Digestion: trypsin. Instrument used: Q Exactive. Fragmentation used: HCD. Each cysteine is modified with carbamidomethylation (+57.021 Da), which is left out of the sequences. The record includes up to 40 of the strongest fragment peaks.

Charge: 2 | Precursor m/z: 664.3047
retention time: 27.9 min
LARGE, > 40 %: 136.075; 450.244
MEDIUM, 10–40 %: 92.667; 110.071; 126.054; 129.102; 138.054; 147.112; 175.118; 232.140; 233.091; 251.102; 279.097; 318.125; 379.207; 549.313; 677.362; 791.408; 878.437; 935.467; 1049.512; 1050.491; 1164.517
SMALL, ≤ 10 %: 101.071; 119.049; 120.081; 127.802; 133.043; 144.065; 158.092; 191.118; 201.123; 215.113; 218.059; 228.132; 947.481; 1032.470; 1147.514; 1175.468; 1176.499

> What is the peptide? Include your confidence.
YDNGSNQVAFGR, 99%

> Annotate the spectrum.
[(101.071, "immonium Q"), (120.081, "immonium F"), (136.075, "immonium Y"), (158.092, "y1-NH3"), (175.118, "y1"), (215.113, "y2-NH3"), (228.132, "int QV"), (232.140, "y2"), (251.102, "a2"), (279.097, "b2"), (379.207, "y3"), (450.244, "y4"), (549.313, "y5"), (677.362, "y6"), (791.408, "y7"), (878.437, "y8"), (935.467, "y9"), (1032.470, "y10-NH3"), (1049.512, "y10"), (1147.514, "y11-NH3"), (1164.517, "y11")]